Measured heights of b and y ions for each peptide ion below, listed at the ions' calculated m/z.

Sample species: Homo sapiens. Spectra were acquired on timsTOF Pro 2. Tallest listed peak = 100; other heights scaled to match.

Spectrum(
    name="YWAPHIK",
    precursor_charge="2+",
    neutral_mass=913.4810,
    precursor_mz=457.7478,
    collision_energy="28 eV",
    mz=[397.256, 421.187, 494.309, 518.240, 565.346],
    intensity=[15, 91, 100, 34, 72],
    ann=["y3", "b3", "y4", "b4", "y5"]
)

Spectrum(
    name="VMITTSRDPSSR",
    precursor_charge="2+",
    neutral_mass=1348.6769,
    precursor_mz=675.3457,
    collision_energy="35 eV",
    mz=[231.116, 445.248, 446.236, 904.456, 905.444],
    intensity=[60, 29, 100, 61, 12],
    ann=["b2", "b4", "y4", "b8", "y8"]
)

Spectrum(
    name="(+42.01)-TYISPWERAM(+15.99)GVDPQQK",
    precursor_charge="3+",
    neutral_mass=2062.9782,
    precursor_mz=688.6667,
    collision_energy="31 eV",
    mz=[459.721, 573.290, 573.783, 725.345, 771.400, 790.377, 831.385, 918.435, 919.420, 959.444, 1146.558],
    intensity=[56, 18, 17, 35, 17, 25, 51, 56, 100, 66, 26],
    ann=["y8²⁺", "y10²⁺", "b9²⁺", "b12²⁺", "y7", "b6", "b14²⁺", "y8", "b7", "b16²⁺", "b9"]
)

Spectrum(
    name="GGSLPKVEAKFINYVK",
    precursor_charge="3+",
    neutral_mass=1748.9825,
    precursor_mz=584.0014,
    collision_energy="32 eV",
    mz=[246.181, 392.224, 409.245, 412.219, 456.271, 491.790, 523.287, 540.314, 556.311, 557.816, 636.372, 639.382, 669.893, 671.380, 718.419, 768.425, 783.440, 818.477, 839.462, 911.535, 982.572],
    intensity=[21, 49, 85, 85, 83, 21, 25, 72, 100, 83, 87, 57, 70, 19, 94, 21, 45, 21, 81, 40, 91],
    ann=["y2", "y6²⁺", "y3", "b5", "y7²⁺", "y8²⁺", "y4", "b6", "y9²⁺", "b11²⁺", "y5", "b7", "y11²⁺", "b13²⁺", "y12²⁺", "b8", "y6", "y14²⁺", "b9", "y7", "y8"]
)

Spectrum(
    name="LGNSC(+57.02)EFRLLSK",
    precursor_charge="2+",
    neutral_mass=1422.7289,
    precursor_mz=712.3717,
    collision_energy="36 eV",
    mz=[234.145, 347.229, 372.188, 460.313, 532.218, 616.414, 661.261, 763.482, 892.525, 964.431, 1052.556, 1077.515, 1139.588, 1190.599, 1277.631],
    intensity=[67, 43, 100, 69, 67, 42, 37, 72, 15, 67, 82, 36, 90, 18, 57],
    ann=["y2", "y3", "b4", "y4", "b5", "y5", "b6", "y6", "y7", "b8", "y8", "b9", "y9", "b10", "b11"]
)

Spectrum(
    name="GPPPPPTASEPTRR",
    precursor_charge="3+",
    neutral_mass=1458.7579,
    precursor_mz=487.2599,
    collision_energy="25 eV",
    mz=[507.770, 529.320, 556.296, 604.823, 644.340, 653.349],
    intensity=[46, 14, 51, 38, 27, 100],
    ann=["y9²⁺", "y4", "y10²⁺", "y11²⁺", "b7", "y12²⁺"]
)

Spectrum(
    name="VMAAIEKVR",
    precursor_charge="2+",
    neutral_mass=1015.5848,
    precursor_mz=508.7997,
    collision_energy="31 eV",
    mz=[231.116, 274.187, 402.282, 531.325, 615.317, 644.409, 715.446, 743.412, 786.483, 842.480, 917.524],
    intensity=[52, 31, 100, 45, 20, 41, 79, 40, 87, 52, 40],
    ann=["b2", "y2", "y3", "y4", "b6", "y5", "y6", "b7", "y7", "b8", "y8"]
)